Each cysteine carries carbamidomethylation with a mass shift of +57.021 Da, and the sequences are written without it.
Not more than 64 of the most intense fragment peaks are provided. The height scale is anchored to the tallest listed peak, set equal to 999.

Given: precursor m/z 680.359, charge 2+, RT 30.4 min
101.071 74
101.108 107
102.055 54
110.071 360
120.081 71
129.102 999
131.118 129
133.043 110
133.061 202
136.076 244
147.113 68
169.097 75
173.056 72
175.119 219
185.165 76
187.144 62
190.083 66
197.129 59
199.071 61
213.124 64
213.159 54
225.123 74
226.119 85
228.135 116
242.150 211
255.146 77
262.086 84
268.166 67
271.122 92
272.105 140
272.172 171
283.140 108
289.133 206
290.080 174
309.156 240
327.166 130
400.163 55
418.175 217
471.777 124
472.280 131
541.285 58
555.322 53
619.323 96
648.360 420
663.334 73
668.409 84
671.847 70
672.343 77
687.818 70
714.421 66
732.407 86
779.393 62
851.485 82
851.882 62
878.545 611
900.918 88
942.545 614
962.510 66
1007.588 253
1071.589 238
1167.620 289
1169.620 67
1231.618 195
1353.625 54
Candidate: KCEPIIM(ox)TVPR
Estimated confidence: very strong, 99%
Share of listed intensity explained: 50%
Backbone bonds with an ion: 7 of 10
Precursor neutral mass: 1358.703 Da
Assignments:
101.071 74 n/a
101.108 107 a1
102.055 54 imm(E)
110.071 360 n/a
120.081 71 n/a
129.102 999 n/a
131.118 129 n/a
133.043 110 imm(C(cam))
133.061 202 n/a
136.076 244 n/a
147.113 68 n/a
169.097 75 n/a
173.056 72 n/a
175.119 219 y1
185.165 76 n/a
187.144 62 n/a
190.083 66 n/a
197.129 59 n/a
199.071 61 n/a
213.124 64 n/a
213.159 54 n/a
225.123 74 n/a
226.119 85 n/a
228.135 116 n/a
242.150 211 n/a
255.146 77 y2-NH3
262.086 84 n/a
268.166 67 n/a
271.122 92 b2-H2O
272.105 140 b2-NH3
272.172 171 y2
283.140 108 n/a
289.133 206 b2
290.080 174 n/a
309.156 240 n/a
327.166 130 n/a
400.163 55 b3-H2O
418.175 217 b3
471.777 124 y8++
472.280 131 y8++ isotope
541.285 58 n/a
555.322 53 y5-CH4SO
619.323 96 y5
648.360 420 p-CH4SO++
663.334 73 n/a
668.409 84 y6-CH4SO
671.847 70 p-NH3++
672.343 77 p-NH3++ isotope
687.818 70 n/a
714.421 66 n/a
732.407 86 y6
779.393 62 n/a
851.485 82 n/a
851.882 62 n/a
878.545 611 y8-CH4SO
900.918 88 n/a
942.545 614 y8
962.510 66 n/a
1007.588 253 y9-CH4SO
1071.589 238 y9
1167.620 289 y10-CH4SO
1169.620 67 n/a
1231.618 195 y10
1353.625 54 n/a

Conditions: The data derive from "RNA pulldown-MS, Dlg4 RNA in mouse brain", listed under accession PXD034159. Sample from Mus musculus. Recorded for this sample: material: brain lysate; extract: RNA pulldown eluate (biotin elution). The proteins had been digested by trypsin. Instrument of acquisition: Q Exactive HF.